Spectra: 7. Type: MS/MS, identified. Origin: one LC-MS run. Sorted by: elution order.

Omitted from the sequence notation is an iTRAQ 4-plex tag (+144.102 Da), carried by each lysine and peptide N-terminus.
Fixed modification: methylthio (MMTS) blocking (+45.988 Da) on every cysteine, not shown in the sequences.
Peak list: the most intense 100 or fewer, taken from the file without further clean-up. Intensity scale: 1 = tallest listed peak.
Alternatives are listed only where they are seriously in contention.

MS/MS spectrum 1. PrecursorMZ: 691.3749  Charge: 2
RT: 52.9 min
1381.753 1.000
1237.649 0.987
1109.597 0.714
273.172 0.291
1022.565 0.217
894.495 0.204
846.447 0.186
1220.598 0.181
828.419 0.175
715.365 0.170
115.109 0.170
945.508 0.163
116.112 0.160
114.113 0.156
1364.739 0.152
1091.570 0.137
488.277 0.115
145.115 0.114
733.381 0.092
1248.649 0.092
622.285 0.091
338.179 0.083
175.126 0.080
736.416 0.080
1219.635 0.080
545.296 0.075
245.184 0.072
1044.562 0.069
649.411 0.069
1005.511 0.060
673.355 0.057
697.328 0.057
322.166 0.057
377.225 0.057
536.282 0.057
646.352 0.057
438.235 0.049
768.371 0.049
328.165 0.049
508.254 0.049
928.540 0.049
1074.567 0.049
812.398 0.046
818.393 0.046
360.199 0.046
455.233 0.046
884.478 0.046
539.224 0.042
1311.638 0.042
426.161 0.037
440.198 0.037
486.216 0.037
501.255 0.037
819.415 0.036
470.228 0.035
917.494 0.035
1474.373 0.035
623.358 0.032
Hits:
1. QSQGTSLVVYR [0.99]
Calculated monoisotopic mass: 1380.7483 Da; Error: -9.4 ppm; Intensity explained: 51%
Peak identities: 114.113 reporter, 115.109 reporter, 116.112 reporter, 273.172 b1, 338.179 y2, 360.199 b2, 649.411 y5, 828.419 b7-H2O, 846.447 b7, 894.495 y8, 945.508 b8, 1022.565 y9, 1044.562 b9, 1091.570 y10-H2O, 1109.597 y10, 1381.753 p

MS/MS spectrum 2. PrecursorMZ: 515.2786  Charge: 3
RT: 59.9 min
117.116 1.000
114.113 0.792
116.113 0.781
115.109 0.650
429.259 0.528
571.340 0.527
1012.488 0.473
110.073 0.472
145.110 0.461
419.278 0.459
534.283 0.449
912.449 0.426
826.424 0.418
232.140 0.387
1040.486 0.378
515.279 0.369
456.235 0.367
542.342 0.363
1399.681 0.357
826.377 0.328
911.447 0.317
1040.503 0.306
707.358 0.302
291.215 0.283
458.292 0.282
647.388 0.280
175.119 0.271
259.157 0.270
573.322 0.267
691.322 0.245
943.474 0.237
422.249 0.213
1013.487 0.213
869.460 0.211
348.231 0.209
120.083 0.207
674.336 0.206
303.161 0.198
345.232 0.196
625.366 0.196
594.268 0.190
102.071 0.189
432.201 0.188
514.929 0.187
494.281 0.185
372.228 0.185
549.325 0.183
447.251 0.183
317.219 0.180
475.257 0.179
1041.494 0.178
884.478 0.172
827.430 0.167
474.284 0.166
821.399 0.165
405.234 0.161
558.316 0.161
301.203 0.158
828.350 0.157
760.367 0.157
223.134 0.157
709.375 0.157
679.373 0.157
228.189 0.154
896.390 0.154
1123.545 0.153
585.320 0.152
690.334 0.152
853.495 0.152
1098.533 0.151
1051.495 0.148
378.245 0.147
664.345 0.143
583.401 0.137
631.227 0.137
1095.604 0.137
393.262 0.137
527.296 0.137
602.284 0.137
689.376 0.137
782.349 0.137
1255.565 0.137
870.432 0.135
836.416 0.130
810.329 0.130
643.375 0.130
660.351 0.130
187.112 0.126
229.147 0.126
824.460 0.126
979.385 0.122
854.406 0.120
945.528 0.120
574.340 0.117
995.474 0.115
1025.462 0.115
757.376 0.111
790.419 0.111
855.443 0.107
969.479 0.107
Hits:
1. NIGIM[Oxidation]AHIDAGK [0.90]
Calculated monoisotopic mass: 1542.8432 Da; Error: -18.9 ppm; Intensity explained: 28%
Peak identities: 110.073 imm. H, 114.113 reporter, 115.109 reporter, 116.113 reporter, 117.116 reporter, 145.110 intact tag, 259.157 b1, 291.215 y1, 348.231 y2, 419.278 y3, 429.259 b3, 542.342 b4, 647.388 y5, 689.376 b5

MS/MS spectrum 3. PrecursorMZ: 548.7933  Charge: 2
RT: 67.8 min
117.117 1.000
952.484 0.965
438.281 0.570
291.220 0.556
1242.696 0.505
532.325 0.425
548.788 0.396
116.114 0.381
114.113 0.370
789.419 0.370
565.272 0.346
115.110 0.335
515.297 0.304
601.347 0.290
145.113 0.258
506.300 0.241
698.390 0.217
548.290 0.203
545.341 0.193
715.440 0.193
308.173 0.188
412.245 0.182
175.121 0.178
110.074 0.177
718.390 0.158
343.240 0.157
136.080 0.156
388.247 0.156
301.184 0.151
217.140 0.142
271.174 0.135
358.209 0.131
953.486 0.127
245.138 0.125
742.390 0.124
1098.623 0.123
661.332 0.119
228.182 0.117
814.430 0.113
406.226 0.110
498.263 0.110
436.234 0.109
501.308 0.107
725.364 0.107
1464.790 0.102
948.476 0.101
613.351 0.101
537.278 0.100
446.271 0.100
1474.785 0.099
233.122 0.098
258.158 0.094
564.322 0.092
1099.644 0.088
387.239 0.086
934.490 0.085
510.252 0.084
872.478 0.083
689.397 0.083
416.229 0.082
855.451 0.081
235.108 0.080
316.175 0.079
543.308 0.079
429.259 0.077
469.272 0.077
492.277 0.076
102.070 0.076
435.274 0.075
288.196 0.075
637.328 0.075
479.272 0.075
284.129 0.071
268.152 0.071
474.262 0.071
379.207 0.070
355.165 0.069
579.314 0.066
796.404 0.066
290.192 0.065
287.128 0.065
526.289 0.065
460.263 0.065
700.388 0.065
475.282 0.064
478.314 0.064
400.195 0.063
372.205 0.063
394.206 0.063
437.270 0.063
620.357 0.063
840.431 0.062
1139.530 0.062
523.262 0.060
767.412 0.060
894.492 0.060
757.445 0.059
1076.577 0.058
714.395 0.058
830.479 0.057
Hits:
1. YAGEPFLR [0.99]
Calculated monoisotopic mass: 1095.5835 Da; Error: -10.4 ppm; Intensity explained: 30%
Peak identities: 114.113 reporter, 115.110 reporter, 116.114 reporter, 117.117 reporter, 175.121 y1, 258.158 y4-NH3++, 271.174 y2-NH3, 308.173 b1, 379.207 b2, 435.274 y3, 436.234 b3, 515.297 y4-NH3, 532.325 y4, 537.278 a4, 565.272 b4, 700.388 y6-H2O, 718.390 y6, 789.419 y7

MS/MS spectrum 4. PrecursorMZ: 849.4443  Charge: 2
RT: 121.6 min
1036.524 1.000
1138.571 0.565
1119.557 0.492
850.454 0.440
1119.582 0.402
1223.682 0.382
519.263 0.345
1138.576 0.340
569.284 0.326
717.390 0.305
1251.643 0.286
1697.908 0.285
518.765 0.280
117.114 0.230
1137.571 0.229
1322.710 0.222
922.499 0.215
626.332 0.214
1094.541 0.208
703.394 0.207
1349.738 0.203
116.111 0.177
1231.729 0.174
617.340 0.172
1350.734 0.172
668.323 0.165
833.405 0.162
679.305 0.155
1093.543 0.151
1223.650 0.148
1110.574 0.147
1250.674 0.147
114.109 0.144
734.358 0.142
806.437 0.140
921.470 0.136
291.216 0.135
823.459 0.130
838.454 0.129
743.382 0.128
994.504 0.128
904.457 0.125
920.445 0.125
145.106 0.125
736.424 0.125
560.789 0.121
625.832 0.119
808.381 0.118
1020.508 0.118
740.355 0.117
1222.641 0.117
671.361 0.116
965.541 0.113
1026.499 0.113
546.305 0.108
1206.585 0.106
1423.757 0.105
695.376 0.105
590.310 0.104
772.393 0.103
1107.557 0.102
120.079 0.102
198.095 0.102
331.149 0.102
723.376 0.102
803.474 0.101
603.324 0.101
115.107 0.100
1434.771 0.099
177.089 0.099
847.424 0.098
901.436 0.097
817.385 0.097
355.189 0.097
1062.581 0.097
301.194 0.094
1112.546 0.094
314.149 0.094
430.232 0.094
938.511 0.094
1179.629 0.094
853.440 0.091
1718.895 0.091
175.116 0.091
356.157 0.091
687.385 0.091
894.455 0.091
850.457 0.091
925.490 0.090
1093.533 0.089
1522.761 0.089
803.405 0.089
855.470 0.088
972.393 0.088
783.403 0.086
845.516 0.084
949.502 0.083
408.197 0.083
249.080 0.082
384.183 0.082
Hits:
1. RAPFSFADTLVTASA [0.98]
Calculated monoisotopic mass: 1696.8906 Da; Error: -9.8 ppm; Intensity explained: 31%
Peak identities: 114.109 reporter, 115.107 reporter, 116.111 reporter, 117.114 reporter, 120.079 imm. F, 145.106 intact tag, 177.089 y2, 430.232 y5-H2O, 518.765 b8++, 519.263 b8++ M+1, 560.789 b9-NH3++, 569.284 b9++, 625.832 b10++, 703.394 b5, 717.390 b12-NH3++, 904.457 b7-NH3, 1036.524 b8, 1119.582 b9-H2O, 1137.571 b9, 1250.674 b10, 1349.738 b11, 1350.734 b11 M+1

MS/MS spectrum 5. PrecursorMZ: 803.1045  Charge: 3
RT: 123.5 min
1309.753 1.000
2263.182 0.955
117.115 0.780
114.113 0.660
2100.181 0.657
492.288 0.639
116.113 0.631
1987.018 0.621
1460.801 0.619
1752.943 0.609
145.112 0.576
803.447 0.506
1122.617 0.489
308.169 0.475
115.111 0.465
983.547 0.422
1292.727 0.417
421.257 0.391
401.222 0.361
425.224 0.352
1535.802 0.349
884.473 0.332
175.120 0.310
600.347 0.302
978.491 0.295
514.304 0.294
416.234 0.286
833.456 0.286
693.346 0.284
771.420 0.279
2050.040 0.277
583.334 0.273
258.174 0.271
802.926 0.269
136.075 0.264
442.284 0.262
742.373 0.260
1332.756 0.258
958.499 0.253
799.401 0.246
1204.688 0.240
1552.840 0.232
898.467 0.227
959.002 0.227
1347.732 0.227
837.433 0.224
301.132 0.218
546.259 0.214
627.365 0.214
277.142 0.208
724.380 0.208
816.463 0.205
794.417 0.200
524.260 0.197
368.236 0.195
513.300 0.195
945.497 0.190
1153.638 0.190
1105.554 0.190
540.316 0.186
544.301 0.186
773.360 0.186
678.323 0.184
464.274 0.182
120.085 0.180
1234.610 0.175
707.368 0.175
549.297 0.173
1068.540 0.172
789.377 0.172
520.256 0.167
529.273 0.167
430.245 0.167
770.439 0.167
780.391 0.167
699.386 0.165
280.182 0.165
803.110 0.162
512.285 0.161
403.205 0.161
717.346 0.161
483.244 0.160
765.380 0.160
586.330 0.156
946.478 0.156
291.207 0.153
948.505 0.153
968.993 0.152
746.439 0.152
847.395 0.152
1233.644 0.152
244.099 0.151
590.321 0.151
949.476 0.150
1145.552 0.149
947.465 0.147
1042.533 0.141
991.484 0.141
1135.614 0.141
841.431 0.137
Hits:
1. YLAYSLGADGIRVNAVSAGPIR [0.99]
Calculated monoisotopic mass: 2406.3141 Da; Error: -9.3 ppm; Intensity explained: 42%
Peak identities: 114.113 reporter, 115.111 reporter, 116.113 reporter, 117.115 reporter, 136.075 imm. Y, 175.120 y1, 280.182 a1, 308.169 b1, 368.236 y3-NH3, 421.257 b2, 442.284 y4, 492.288 b3, 600.347 y6, 724.380 b5-H2O, 742.373 b5, 770.439 y8, 803.110 p+++, 833.456 y17++, 884.473 y9, 958.499 y19++, 959.002 y19++ M+1, 983.547 b8, 1122.617 y11-NH3, 1292.727 y13-NH3, 1309.753 y13, 1535.802 y16-NH3, 1552.840 y16, 1752.943 y18, 2100.181 y21

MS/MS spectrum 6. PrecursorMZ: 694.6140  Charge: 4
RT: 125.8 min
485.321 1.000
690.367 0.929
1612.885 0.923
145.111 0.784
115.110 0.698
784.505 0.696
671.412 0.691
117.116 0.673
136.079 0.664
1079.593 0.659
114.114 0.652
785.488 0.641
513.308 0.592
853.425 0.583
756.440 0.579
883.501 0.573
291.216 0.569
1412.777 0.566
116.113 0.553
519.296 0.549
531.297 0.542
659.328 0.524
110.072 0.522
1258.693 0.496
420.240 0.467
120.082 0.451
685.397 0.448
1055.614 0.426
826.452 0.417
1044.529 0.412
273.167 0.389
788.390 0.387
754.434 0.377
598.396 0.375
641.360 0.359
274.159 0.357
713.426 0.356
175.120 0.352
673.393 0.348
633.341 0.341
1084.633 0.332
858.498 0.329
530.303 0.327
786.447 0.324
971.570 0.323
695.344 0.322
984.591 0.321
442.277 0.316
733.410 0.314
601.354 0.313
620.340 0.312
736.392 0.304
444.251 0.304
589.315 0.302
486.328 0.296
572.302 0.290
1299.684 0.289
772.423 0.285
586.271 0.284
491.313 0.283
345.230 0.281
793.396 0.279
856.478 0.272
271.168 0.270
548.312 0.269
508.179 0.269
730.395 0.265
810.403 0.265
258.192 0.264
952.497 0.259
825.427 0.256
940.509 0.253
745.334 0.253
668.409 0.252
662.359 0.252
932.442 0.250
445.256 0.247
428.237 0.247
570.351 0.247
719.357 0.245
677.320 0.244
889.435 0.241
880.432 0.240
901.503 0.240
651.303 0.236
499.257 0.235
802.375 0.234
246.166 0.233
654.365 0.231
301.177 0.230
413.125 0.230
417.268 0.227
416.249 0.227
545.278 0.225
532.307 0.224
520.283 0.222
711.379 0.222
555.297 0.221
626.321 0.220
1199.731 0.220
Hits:
1. IINISSEVGVFDYDHRDIVVQGR [0.90]
Calculated monoisotopic mass: 2774.4473 Da; Error: -7.4 ppm; Intensity explained: 29%
Peak identities: 110.072 imm. H, 114.114 reporter, 115.110 reporter, 116.113 reporter, 117.116 reporter, 120.082 imm. F, 175.120 y1, 258.192 b1, 485.321 b3, 486.328 b3 M+1, 531.297 y9-H2O++, 589.315 y10-NH3++, 598.396 b4, 668.409 b5-NH3, 671.412 y6, 690.367 p-NH3++++, 786.447 y7, 810.403 y13++, 883.501 b7-H2O, 901.503 b7, 1044.529 b17-NH3++, 1079.593 y9

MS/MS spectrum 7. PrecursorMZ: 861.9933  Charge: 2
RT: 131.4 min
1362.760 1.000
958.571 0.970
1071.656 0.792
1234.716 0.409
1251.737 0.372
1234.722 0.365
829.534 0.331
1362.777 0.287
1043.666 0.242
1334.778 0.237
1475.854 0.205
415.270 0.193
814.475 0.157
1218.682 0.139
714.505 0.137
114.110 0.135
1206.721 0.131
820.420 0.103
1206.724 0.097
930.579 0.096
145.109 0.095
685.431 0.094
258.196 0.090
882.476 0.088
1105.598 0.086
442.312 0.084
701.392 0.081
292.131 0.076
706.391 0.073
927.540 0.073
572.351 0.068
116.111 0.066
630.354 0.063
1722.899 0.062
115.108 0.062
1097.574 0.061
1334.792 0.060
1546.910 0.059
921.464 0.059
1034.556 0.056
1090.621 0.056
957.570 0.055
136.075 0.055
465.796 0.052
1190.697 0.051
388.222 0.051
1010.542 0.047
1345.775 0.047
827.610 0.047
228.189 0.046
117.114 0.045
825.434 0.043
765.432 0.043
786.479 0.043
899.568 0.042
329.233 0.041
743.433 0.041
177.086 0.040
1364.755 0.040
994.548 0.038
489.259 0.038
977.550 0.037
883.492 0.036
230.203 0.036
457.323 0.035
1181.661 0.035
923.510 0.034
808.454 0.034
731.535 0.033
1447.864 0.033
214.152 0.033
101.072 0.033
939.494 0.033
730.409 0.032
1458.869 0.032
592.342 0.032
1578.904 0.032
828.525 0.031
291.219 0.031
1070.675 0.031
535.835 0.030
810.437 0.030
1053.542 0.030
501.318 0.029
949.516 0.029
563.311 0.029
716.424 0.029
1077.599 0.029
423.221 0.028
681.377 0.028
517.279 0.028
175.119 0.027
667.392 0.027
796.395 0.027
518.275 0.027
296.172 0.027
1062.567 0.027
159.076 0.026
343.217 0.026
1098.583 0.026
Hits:
1. LALKDEIYQIASA [0.99]
Calculated monoisotopic mass: 1721.9807 Da; Error: -5.0 ppm; Intensity explained: 49%
Peak identities: 101.072 imm. Q, 114.110 reporter, 115.108 reporter, 116.111 reporter, 117.114 reporter, 136.075 imm. Y, 145.109 intact tag, 159.076 y2-H2O, 177.086 y2, 258.196 b1, 329.233 b2, 442.312 b3, 457.323 int(ALK), 489.259 y5, 572.351 int(ALKD), 630.354 int(LKDE), 714.505 b4, 765.432 b11-NH3++, 808.454 b12-H2O++, 829.534 b5, 930.579 a6, 958.571 b6, 1043.666 a7, 1071.656 b7, 1206.724 a8, 1234.722 b8, 1334.778 a9, 1362.777 b9, 1447.864 a10, 1475.854 b10, 1546.910 b11

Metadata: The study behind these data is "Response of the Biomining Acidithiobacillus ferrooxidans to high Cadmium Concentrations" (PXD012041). The sample is from Acidithiobacillus ferrooxidans ATCC 53993. Conditions of this sample: strain: ATCC 53993; material: cells; itraq mix: control (114), adapted to 100 mM CdSO4 (115), 60 min shock in 75 mM CdSO4 (116). Proteins were digested with trypsin. Mass spectrometer used: TripleTOF 5600.